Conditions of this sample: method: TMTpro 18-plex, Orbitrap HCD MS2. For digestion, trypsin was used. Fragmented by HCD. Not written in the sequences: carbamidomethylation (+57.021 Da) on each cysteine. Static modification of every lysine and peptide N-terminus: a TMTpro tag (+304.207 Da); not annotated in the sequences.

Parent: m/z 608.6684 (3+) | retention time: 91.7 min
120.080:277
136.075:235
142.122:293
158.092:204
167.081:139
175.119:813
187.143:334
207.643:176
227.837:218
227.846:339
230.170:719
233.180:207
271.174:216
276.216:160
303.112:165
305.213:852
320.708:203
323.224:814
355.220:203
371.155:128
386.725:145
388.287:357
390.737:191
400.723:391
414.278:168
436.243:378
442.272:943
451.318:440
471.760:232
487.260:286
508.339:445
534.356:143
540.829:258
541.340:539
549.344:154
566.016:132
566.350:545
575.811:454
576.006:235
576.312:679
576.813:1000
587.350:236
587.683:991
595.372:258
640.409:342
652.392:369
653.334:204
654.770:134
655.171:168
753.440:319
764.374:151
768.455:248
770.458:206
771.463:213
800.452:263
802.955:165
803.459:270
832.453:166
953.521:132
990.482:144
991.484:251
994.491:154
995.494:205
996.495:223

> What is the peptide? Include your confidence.
HVVCAAETGSGK, probability 99%

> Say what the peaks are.
442.272: b1; 305.213: whole tag; 541.340: b2; 508.339: y2; 451.318: y1; 400.723: b4²⁺; 436.243: b5²⁺; 652.392: y4; 640.409: b3; 753.440: y5; 595.372: y3; 471.760: b6²⁺; 271.174: b2²⁺; 320.708: b3²⁺; 414.278: a1; 303.112: CAA internal; 953.521: y7

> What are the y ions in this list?
y1, y2, y3, y4, y5 and y7.